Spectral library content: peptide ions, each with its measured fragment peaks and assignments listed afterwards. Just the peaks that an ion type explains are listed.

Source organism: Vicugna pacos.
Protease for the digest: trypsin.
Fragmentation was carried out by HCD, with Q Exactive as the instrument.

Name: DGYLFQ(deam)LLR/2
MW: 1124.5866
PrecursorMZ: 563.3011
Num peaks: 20
86.097 379 L/I immonium
88.040 30 a1
112.087 32 R-NH3 immonium
120.081 155 F immonium
136.075 999 Y immonium
158.092 63 y1-NH3
173.056 22 b2
175.119 212 y1
233.164 31 LF-CO internal
249.122 24 FQ(deam)-CO internal
261.158 24 LF internal
271.176 30 y2-NH3
277.118 73 FQ(deam) internal
288.203 21 y2
336.118 46 b3
390.201 42 LFQ(deam) internal
401.285 56 y3
530.327 47 y4
677.397 142 y5
790.476 74 y6
Match confidence: firm

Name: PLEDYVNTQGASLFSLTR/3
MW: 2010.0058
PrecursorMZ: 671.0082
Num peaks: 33
158.092 148 y1-NH3
173.128 288 SL-CO internal
175.118 474 y1
183.149 629 a2
198.087 209 NT-H2O internal
201.123 188 SL internal
211.143 376 b2
214.118 121 VN internal
216.097 231 NT internal
230.112 106 TQ internal
245.076 114 ED internal
251.102 100 DY-CO internal
259.139 247 y2-NH3
276.166 159 y2
279.096 121 DY internal
340.186 415 b3
358.161 111 LED internal
389.250 136 y3
408.141 106 EDY internal
437.204 99 b4-H2O
455.212 692 b4
476.282 514 y4
590.280 386 a5
618.275 517 b5
623.349 999 y5
689.346 132 a6
717.343 228 b6
736.432 296 y6
823.465 615 y7
831.384 97 b7
894.501 186 y8
951.523 965 y9
1062.559 153 y10-NH3
Match confidence: firm